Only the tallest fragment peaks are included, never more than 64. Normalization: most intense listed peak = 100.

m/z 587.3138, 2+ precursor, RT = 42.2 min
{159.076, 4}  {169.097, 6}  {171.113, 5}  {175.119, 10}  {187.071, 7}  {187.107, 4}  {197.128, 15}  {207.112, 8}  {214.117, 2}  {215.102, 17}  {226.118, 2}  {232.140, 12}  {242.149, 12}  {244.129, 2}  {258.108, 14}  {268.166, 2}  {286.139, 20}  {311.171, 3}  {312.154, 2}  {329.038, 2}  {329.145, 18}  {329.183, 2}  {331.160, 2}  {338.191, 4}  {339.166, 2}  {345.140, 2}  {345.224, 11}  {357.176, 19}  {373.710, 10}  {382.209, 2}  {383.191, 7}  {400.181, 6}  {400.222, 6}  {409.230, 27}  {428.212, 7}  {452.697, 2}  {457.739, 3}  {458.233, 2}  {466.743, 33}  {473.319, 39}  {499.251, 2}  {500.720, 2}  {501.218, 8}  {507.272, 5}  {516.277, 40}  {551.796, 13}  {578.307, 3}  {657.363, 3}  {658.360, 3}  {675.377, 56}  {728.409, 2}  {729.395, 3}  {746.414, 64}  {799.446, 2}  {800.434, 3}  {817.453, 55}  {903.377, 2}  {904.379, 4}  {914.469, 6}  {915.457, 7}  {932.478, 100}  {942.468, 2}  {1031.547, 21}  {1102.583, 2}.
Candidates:
1) AAVDAASDKLGR: 0.99
Chemical formula: C48H84N16O18
Precursor mass error: -1.6 ppm
Share of listed intensity explained: 87%
Cleavages seen: 10 of 11
Observed mass: 1172.613 Da
Order taken from the database: S7-D8
Annotated peaks: 175.119 is y_1, 232.140 is y_2, 345.224 is y_3, 473.319 is y_4, 675.377 is y_6, 338.191 is y_6^2, 746.414 is y_7, 373.710 is y_7^2, 817.453 is y_8, 409.230 is y_8^2, 932.478 is y_9, 466.743 is y_9^2, 1031.547 is y_10, 516.277 is y_10^2, 1102.583 is y_11, 551.796 is y_11^2, 242.149 is b_3, 357.176 is b_4, 428.212 is b_5, 499.251 is b_6, 657.363 is y_6-H2O, 728.409 is y_7-H2O, 729.395 is y_7-NH3, 799.446 is y_8-H2O, 400.222 is y_8-H2O^2, 914.469 is y_9-H2O, 915.457 is y_9-NH3, 457.739 is y_9-H2O^2, 458.233 is y_9-NH3^2, 507.272 is y_10-H2O^2, 339.166 is b_4-H2O, 329.183 is a_4, 578.307 is precursor-H2O^2, 159.076 is internal AS, 171.113 is internal AV, 187.071 is internal DA, 187.107 is internal VD-CO, 215.102 is internal VD, 244.129 is internal DK, 258.108 is internal DAA, 286.139 is internal AVD, 331.160 is internal SDK, 345.140 is internal DAAS

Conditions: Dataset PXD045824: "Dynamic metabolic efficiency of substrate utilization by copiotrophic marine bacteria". The study covers Alteromonas macleodii and Ruegeria pomeroyi DSS-3. Conditions of this sample: strain: DSS-3; material: cells; medium: acetate. Protein cleavage by trypsin. Measurements were performed with Orbitrap Fusion as the instrument.